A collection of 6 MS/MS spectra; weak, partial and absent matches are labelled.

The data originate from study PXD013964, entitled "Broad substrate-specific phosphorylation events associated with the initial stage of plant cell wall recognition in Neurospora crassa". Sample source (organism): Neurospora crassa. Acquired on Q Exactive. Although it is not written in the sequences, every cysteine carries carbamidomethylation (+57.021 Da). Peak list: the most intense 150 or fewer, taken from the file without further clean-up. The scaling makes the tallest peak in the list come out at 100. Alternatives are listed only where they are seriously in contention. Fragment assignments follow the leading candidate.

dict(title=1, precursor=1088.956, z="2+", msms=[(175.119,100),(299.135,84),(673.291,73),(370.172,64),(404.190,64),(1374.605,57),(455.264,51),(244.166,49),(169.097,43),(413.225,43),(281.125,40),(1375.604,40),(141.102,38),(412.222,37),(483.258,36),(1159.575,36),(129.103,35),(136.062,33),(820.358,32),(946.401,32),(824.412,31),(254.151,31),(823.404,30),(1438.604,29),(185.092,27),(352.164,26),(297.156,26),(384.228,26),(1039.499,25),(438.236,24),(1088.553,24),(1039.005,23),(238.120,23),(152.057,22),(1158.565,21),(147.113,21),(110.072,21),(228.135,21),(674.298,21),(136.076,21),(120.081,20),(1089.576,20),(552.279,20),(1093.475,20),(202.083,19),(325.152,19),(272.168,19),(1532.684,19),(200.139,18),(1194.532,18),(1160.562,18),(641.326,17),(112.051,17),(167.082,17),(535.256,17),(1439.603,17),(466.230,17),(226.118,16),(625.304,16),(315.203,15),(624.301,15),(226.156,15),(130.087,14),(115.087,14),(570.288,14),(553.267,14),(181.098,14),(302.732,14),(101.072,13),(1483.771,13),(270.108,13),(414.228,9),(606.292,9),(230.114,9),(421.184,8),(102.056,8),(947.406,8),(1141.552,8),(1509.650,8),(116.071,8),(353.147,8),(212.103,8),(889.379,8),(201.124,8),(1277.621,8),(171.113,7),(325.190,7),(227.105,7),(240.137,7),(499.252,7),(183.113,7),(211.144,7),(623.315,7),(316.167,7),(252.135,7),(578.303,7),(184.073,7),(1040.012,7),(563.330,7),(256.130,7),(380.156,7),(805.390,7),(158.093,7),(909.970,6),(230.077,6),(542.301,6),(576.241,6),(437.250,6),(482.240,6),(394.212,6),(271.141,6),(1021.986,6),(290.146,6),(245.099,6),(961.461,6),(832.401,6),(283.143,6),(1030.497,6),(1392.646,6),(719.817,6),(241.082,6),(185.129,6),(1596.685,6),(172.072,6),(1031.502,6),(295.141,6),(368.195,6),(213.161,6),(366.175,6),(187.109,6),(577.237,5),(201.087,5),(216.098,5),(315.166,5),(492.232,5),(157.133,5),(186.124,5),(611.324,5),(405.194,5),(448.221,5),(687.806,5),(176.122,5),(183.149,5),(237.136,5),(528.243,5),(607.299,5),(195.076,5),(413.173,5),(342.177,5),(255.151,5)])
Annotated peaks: 120.08 imm. F, 141.10 a2, 158.09 y1-NH3, 169.10 b2, 175.12 y1, 176.12 y1 13C, 228.14 a3, 238.12 b3-H2O, 256.13 b3, 270.11 int(PGD), 281.13 int(PSN-H2O), 290.15 y2, 297.16 int(SNI-H2O), 299.14 int(PSN), 315.17 int(SNI), 342.18 a4, 352.16 b4-H2O, 353.15 b4-NH3, 370.17 b4, 404.19 y3, 405.19 y3 13C, 412.22 int(PSNI), 455.26 a5, 466.23 b5-NH3, 483.26 b5, 499.25 int(PSNIS), 542.30 a6, 552.28 b6-H2O, 553.27 b6-NH3, 570.29 b6, 576.24 y5, 623.32 b7-H2O, 624.30 b7-NH3, 641.33 b7, 673.29 y6, 674.30 y6 13C, 820.36 y7, 889.38 y8-H3PO4, 946.40 y9-H3PO4, 947.41 y9-H3PO4 13C, 1093.48 y10-H3PO4, 1194.53 y11-H3PO4, 1438.60 y13-H3PO4, 1439.60 y13-H3PO4 13C, 1509.65 y14-H3PO4, 1596.69 y15-H3PO4
Candidate: APSNISAPM[Oxidation]TFGS[Phospho]FPGDNDR
How sure: 0.99
Matched intensity: 45%

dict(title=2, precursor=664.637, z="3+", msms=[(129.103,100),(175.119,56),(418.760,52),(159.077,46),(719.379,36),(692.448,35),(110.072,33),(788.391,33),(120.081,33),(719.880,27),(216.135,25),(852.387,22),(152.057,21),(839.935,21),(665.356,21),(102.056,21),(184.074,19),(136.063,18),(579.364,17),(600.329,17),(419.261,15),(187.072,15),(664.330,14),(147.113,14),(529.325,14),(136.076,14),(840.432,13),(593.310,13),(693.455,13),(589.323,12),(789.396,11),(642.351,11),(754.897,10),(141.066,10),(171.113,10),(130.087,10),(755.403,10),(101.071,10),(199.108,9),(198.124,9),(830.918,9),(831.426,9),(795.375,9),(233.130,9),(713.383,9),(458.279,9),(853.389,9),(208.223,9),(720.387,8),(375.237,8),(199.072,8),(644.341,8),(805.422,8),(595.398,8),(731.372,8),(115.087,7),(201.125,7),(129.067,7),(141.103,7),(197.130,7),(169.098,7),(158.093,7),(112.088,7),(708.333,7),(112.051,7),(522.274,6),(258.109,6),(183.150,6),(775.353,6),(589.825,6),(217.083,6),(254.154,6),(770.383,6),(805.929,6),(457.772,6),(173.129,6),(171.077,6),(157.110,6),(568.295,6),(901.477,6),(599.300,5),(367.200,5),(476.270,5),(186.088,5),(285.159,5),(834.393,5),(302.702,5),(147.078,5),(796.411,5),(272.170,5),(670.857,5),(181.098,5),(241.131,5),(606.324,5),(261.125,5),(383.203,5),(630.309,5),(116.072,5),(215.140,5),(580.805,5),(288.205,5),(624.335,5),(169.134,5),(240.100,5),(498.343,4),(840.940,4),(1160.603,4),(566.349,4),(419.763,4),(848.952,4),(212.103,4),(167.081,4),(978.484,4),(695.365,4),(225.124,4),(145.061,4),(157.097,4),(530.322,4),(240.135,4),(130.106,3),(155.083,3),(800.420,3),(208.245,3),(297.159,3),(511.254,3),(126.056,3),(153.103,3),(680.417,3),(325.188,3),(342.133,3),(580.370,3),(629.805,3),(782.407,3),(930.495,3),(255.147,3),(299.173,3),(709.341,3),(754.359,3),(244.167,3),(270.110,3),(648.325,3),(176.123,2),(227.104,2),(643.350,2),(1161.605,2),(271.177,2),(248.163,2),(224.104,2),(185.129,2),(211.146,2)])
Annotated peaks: none
Candidate: no reliable match

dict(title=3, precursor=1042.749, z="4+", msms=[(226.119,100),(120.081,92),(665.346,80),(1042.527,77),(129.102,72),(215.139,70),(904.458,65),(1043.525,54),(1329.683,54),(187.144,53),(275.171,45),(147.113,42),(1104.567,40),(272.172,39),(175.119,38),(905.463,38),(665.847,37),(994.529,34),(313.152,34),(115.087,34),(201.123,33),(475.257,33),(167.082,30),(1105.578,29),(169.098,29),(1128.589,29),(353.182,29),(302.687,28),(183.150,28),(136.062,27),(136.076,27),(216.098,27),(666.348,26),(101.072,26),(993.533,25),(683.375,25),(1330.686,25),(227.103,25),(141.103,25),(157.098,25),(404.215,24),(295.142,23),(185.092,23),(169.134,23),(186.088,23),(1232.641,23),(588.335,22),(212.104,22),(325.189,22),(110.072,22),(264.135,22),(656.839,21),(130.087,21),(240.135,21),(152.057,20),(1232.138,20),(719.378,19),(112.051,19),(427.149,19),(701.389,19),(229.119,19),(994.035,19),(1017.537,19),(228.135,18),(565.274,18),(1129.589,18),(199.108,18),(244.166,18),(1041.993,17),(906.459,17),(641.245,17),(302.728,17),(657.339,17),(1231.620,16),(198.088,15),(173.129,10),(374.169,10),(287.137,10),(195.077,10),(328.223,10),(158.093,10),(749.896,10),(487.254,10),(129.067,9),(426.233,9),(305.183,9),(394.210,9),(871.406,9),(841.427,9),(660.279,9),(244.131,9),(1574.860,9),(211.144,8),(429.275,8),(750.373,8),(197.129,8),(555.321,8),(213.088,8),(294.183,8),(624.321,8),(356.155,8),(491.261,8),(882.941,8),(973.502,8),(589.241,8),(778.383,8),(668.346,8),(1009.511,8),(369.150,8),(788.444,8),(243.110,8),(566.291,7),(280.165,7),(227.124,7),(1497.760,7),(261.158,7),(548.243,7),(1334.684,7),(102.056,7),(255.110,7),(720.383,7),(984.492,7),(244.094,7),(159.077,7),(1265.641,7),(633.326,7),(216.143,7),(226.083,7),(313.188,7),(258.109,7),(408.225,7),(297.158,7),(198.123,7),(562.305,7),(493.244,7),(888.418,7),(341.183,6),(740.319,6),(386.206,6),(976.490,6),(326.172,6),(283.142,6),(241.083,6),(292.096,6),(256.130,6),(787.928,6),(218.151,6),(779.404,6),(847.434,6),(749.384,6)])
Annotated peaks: none
Candidate: no confident match

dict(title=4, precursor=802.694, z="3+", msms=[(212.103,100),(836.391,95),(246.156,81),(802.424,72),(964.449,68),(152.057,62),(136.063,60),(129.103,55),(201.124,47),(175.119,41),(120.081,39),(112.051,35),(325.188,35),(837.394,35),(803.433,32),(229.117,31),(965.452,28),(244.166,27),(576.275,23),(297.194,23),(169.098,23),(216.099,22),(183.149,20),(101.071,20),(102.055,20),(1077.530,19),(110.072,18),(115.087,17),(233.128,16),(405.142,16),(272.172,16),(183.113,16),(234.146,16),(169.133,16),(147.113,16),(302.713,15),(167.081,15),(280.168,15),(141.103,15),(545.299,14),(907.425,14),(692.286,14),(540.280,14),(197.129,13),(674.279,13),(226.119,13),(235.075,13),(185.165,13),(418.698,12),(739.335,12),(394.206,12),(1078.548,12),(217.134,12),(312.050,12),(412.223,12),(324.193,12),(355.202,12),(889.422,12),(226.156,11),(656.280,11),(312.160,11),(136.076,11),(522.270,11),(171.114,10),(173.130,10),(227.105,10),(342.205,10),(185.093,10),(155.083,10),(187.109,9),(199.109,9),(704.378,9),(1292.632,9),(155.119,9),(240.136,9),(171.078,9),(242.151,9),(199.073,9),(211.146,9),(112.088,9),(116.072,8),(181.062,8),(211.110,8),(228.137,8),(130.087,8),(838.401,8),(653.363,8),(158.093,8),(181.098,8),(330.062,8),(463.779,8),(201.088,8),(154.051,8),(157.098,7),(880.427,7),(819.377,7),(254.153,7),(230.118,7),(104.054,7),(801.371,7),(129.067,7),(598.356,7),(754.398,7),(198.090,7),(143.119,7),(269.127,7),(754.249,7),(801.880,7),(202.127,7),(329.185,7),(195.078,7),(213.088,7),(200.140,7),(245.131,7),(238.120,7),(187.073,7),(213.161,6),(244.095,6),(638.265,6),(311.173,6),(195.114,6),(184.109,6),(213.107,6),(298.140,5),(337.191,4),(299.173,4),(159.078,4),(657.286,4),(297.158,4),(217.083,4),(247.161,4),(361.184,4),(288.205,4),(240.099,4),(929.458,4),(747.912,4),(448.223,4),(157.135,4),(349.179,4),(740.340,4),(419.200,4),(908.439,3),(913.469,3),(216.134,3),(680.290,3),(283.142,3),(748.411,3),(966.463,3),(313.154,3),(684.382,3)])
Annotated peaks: 101.07 imm. Q, 104.05 imm. M, 112.09 imm. R-NH3, 136.08 imm. Y, 158.09 y1-NH3, 171.08 b2-CH4SO, 175.12 y1, 181.10 y3^2+, 216.10 y4-NH3^2+, 226.12 int(GAP), 235.08 b2, 242.15 int(LGA), 246.16 y2, 247.16 y2 13C, 299.17 int(QLG), 311.17 int(ISQ-H2O), 325.19 int(IPN), 329.19 int(ISQ), 361.18 y3, 405.14 b4-H2O, 412.22 int(PNIS), 418.70 y8^2+, 419.20 y8^2+ 13C, 540.28 int(PNISQ), 576.28 y6, 653.36 int(PNISQL), 692.29 b7-H3PO4, 739.34 y7, 740.34 y7 13C, 836.39 y8, 837.39 y8 13C, 838.40 y8 13C2, 889.42 y9-H2O, 907.43 y9, 908.44 y9 13C, 964.45 y10, 965.45 y10 13C, 966.46 y10 13C2, 1077.53 y11, 1078.55 y11 13C, 1292.63 y13
Candidate: SM[Oxidation]STSS[Phospho]IPNISQLGAPYGASDAR
How sure: 0.30
Not ruled out: SM[Oxidation]S[Phospho]TSSIPNISQLGAPYGASDAR, probability 0.25; SM[Oxidation]STS[Phospho]SIPNISQLGAPYGASDAR, probability 0.15; SM[Oxidation]ST[Phospho]SSIPNISQLGAPYGASDAR, probability 0.10
These differ only in where the modification sits.

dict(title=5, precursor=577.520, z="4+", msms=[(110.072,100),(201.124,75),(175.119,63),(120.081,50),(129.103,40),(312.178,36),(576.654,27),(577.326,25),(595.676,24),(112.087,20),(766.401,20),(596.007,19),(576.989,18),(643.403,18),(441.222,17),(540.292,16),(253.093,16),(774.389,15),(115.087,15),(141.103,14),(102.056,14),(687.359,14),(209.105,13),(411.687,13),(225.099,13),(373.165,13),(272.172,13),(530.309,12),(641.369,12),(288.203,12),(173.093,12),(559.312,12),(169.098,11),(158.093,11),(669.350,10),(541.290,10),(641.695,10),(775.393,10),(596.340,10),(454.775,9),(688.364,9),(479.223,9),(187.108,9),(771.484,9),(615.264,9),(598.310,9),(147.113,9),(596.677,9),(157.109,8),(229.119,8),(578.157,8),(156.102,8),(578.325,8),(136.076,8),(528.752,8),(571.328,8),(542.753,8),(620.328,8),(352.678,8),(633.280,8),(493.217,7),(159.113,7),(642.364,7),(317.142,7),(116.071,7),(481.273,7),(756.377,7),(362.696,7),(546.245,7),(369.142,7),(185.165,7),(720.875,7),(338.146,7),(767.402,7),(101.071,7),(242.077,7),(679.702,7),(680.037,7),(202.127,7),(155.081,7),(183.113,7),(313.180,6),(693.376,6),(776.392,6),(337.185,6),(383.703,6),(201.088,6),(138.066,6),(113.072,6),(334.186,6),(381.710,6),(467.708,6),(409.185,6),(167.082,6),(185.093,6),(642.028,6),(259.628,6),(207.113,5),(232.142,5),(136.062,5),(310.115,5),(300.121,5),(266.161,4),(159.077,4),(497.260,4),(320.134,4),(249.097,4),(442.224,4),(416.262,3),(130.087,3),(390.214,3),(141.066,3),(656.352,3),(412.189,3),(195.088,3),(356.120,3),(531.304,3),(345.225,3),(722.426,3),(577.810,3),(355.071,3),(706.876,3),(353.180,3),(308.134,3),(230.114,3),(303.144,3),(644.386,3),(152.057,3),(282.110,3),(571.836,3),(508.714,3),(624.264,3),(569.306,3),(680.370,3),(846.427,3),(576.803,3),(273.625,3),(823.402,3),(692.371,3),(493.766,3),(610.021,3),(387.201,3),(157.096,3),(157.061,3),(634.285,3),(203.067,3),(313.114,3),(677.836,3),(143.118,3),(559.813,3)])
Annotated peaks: 102.06 imm. E, 110.07 imm. H, 112.09 imm. R-NH3, 157.11 y1-H2O, 158.09 y1-NH3, 175.12 y1, 201.12 a2, 202.13 a2 13C, 229.12 b2, 232.14 y2, 345.23 y3, 416.26 y4, 454.78 y8^2+, 530.31 y5, 531.30 y5 13C, 569.31 b5, 620.33 y11^2+, 771.48 y7, 823.40 b8-H3PO4
Candidate: DLSRPGT[Phospho]NM[Oxidation]SEDHKLNALGR
How sure: 0.45
Not ruled out: DLS[Phospho]RPGTNM[Oxidation]SEDHKLNALGR, probability 0.40; DLSRPGTNM[Oxidation]S[Phospho]EDHKLNALGR, probability 0.10
These differ only in where the modification sits.

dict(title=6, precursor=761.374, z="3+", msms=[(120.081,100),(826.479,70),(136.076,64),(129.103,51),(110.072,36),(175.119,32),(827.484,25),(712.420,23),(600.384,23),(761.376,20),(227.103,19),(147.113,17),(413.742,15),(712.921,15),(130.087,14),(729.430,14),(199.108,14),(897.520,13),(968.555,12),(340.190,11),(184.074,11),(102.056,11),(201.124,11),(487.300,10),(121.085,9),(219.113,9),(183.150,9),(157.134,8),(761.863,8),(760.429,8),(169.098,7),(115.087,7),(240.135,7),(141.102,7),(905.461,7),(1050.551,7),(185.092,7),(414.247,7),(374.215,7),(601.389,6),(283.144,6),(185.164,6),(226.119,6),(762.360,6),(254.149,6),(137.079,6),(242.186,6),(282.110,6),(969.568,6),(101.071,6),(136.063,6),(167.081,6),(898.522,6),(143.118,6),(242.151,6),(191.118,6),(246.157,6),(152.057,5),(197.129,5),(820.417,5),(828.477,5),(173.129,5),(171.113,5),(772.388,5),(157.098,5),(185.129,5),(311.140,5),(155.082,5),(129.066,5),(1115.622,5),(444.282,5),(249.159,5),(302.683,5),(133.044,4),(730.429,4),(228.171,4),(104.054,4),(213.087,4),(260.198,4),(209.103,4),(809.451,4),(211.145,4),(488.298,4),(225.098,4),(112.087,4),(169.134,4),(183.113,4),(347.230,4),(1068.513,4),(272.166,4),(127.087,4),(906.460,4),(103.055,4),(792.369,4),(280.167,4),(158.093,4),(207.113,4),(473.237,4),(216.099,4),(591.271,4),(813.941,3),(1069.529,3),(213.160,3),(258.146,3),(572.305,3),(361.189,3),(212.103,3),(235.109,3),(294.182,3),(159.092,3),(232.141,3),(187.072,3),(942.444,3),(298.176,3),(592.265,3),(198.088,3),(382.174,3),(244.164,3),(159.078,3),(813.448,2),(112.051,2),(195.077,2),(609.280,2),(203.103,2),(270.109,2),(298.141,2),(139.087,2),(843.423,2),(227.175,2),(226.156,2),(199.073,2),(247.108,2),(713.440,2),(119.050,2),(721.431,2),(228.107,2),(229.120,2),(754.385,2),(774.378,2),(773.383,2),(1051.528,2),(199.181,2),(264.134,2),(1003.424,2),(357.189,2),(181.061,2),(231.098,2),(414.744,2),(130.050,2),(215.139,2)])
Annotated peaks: none
Candidate: unassigned